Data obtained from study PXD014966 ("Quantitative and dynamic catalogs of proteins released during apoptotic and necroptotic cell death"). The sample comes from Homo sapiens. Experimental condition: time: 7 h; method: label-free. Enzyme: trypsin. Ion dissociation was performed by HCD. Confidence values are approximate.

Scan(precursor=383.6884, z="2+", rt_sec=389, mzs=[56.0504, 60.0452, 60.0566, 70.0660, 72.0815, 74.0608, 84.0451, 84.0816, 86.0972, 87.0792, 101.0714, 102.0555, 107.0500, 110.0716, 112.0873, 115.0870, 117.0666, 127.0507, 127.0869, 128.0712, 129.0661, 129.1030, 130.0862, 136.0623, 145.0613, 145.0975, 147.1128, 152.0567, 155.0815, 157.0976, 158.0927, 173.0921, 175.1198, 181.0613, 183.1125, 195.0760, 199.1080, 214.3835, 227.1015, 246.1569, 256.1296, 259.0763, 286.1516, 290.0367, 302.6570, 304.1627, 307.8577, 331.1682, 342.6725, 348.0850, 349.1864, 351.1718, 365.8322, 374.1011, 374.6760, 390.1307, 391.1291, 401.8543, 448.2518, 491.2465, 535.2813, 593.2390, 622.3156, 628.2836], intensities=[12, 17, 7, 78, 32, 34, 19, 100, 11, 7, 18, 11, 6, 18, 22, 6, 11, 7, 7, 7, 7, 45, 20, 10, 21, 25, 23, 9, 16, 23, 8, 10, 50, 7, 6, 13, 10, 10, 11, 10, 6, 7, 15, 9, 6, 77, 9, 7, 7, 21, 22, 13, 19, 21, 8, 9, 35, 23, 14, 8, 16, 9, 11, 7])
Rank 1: SGSSVSSR [0.98]
Modified residues: none
Elemental formula: C28H51N11O14
Calculated mass: 765.3617 Da
Mass error: +0.7 ppm
Cleavages seen: 5 of 7
Source protein: Periphilin-1 (PPHLN1, Q8NEY8)
Species: Homo sapiens
Precursor neutral mass: 765.362 Da
Peak labels: 175.12 y1, 72.08 imm. V, 349.19 y3, 112.09 imm. R-NH3, 145.06 b2, 60.05 a1, 535.28 y5, 448.25 y4, 117.07 a2, 622.32 y6, 158.09 y1-NH3, 331.17 y3-H2O, 127.05 b2-H2O, 302.66 y6-H2O++